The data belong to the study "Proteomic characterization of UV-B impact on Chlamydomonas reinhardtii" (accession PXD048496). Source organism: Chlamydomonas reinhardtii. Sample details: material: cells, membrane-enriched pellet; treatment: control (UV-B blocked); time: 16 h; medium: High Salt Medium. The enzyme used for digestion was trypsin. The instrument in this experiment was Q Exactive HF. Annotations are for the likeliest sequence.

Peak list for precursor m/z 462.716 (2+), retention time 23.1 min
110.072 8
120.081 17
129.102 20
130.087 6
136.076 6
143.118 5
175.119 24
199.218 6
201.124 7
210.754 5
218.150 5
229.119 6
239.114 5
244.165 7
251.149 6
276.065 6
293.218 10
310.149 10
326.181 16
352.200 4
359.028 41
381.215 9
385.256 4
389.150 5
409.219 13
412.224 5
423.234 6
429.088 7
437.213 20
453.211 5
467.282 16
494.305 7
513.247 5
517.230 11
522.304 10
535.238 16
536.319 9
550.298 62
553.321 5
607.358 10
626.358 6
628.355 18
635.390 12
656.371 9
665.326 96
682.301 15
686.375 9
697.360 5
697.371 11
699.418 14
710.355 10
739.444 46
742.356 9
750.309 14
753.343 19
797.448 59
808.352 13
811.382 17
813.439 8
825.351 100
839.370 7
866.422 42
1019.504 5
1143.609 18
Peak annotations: y1+ = 175.12; y3+ = 437.21; y4+ = 550.30; y5+ = 665.33; y6+ = 825.35; b6+ = 750.31; internal-C[Carbamidomethyl]DL = 389.15; imm. F = 120.08
Matches:
* VC[Carbamidomethyl]DLFDR - 99%
PTMs: carbamidomethylation on C2 | Molecular formula: C39H61N11O13S | Calculated mass: 923.4171 Da | Explained intensity: 34% | Bonds covered: 5 of 6 | Measured neutral mass: 923.417 Da | Order not shown by the fragments: F5-D6